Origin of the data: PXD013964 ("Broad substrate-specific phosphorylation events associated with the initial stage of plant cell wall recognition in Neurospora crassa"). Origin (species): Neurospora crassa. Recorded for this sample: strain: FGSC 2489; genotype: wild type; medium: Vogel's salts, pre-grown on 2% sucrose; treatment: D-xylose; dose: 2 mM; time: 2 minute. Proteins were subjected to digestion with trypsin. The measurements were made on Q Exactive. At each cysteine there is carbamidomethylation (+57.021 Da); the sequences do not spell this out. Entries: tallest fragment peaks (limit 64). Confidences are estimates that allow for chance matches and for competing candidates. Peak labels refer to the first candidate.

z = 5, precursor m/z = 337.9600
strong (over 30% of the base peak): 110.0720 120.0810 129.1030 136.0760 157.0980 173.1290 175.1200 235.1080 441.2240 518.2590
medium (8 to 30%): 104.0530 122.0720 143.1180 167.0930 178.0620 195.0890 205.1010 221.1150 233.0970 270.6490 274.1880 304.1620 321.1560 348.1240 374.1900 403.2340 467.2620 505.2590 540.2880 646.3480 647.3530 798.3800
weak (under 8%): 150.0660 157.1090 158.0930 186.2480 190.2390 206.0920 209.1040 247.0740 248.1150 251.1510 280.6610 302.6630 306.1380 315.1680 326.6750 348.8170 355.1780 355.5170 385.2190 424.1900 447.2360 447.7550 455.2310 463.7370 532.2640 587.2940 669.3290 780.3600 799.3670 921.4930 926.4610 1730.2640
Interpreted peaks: immonium M 104.0530, immonium H 110.0720, immonium F 120.0810, y1-H2O 157.1090, y1-NH3 158.0930, internal GH-CO 167.0930, y1 175.1200, internal GH 195.0890, a2 205.1010, y3²⁺ 221.1150, b2 233.0970, internal MD 247.0740, y4²⁺ 270.6490, y2 304.1620, b3 348.1240, y8³⁺ 355.1780, y9³⁺ 374.1900, y3-NH3 424.1900, y3 441.2240, y7-NH3²⁺ 455.2310, y7²⁺ 463.7370, y8²⁺ 532.2640, y4 540.2880, y10-H2O²⁺ 587.2940, y5 669.3290, y6-H2O 780.3600, y6 798.3800, y7 926.4610
Leading candidate: TMDFAGHKEEVHER
Confidence: confident
PTMs: none | Protein: Ketol-acid reductoisomerase, mitochondrial (ilv-2, P38674) | Position in protein: 56-69 | Observed mass: 1684.764 Da